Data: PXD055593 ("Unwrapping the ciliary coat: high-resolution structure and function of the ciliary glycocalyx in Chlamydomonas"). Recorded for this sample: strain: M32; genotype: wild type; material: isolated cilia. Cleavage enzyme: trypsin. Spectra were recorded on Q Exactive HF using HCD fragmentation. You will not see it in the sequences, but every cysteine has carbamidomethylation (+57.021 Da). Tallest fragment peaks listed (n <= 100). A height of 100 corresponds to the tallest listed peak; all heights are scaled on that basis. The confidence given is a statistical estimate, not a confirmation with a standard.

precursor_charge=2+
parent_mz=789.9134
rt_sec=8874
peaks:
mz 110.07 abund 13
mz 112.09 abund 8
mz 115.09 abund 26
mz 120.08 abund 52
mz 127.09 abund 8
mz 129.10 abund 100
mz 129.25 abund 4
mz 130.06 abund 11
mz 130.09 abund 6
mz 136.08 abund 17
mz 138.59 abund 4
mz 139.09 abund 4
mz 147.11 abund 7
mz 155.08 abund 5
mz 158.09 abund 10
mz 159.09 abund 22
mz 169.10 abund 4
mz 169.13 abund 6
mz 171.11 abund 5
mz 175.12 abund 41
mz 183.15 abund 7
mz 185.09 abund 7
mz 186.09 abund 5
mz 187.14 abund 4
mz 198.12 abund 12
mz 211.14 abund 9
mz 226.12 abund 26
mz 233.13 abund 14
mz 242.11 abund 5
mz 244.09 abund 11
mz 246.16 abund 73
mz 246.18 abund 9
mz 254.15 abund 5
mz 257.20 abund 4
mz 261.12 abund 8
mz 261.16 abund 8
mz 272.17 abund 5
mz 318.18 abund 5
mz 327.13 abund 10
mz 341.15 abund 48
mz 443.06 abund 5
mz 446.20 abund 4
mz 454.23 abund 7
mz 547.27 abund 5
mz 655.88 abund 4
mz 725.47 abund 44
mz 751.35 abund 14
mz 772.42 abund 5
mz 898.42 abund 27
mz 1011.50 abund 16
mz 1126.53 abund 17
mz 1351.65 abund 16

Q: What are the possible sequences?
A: VKPQDIFGFWDAR - 0.98

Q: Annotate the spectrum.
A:
y1: 175.12
y2: 246.16
y4: 547.27
y6: 751.35
y7: 898.42
y8: 1011.50
y9: 1126.53
y11: 1351.65
y1-NH3: 158.09
b2-NH3: 211.14
int. PQD: 341.15
int. PQDI: 454.23
imm R-NH3: 112.09
imm F: 120.08
imm W: 159.09